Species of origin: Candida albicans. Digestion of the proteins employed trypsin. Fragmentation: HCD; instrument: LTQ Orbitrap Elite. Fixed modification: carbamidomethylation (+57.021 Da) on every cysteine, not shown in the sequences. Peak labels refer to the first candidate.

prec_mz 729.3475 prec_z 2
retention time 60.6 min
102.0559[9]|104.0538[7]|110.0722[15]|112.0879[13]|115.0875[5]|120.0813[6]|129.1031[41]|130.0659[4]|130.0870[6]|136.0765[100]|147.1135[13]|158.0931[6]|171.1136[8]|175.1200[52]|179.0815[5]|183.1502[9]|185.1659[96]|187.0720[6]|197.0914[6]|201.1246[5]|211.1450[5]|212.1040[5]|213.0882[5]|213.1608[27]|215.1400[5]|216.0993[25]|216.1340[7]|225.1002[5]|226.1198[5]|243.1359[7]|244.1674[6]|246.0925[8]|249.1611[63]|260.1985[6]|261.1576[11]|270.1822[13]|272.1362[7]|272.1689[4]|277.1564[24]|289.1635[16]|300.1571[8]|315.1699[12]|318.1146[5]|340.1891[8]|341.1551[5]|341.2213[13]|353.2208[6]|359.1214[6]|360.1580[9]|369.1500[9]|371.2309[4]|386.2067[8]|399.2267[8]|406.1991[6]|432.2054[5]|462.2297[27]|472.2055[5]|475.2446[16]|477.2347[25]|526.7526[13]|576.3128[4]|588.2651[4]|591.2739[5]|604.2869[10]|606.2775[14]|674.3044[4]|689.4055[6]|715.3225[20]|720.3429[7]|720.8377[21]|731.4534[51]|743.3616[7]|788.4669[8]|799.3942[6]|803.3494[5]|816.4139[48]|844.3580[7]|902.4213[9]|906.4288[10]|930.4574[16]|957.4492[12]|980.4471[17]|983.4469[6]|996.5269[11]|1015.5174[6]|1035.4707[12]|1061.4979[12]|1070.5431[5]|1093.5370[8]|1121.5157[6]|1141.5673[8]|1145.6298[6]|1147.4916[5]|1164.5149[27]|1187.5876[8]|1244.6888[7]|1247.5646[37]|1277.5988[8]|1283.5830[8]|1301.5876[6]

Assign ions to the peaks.
imm E at 102.06; imm R-NH3 at 112.09; imm Y at 136.08; y1-NH3 at 158.09; y1 at 175.12; a2 at 249.16; y2-NH3 at 272.14; b2 at 277.16; y2 at 289.16; b3 at 406.20; y6^2 at 462.23; y3 at 475.24; y7^2 at 526.75; y8^2 at 591.27; y4 at 604.29; precursor-H2O^2 at 720.34; precursor-NH3^2 at 720.84; y5-NH3 at 743.36; y6-NH3 at 906.43; b7 at 983.45; y7-NH3 at 1035.47; y8-NH3 at 1164.51; y9-NH3 at 1277.60; b9 at 1283.58

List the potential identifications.
YLEEYREWNR
Certainty: near certain

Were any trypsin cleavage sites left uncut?
1 in total, after R6.

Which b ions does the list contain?
b2, b3, b7 and b9.

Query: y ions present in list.
y1, y2, y3, y4, y6, y7 and y8.

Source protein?
HIG1 domain-containing protein (CAALFM_C108610CA, Q59QA9), residues 91 to 100.